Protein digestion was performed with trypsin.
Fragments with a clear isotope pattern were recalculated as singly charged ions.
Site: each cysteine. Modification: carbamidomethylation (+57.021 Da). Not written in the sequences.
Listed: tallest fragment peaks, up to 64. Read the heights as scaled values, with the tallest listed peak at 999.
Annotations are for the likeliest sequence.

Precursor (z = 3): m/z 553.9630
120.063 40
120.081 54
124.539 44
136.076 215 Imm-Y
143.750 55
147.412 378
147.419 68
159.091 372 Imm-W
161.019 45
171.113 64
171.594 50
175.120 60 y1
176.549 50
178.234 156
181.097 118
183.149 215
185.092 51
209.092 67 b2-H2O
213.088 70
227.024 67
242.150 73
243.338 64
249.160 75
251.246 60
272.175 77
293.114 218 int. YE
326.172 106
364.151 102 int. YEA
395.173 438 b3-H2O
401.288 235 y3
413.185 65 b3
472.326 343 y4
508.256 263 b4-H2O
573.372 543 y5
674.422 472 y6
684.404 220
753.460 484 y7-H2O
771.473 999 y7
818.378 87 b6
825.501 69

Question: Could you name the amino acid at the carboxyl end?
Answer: Residue: arginine (R).

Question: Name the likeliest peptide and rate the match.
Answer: EPWLYEAPTTALLR (98%)

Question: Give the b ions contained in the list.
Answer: b3 and b6.

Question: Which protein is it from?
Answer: Glucosidase II subunit alpha (LOC113506768, A0A7E5WX35, Trichoplusia ni), residues 667 to 680; the same sequence is also encoded elsewhere (other genes: 1).

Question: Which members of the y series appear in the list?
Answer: y1, y3, y4, y5, y6 and y7.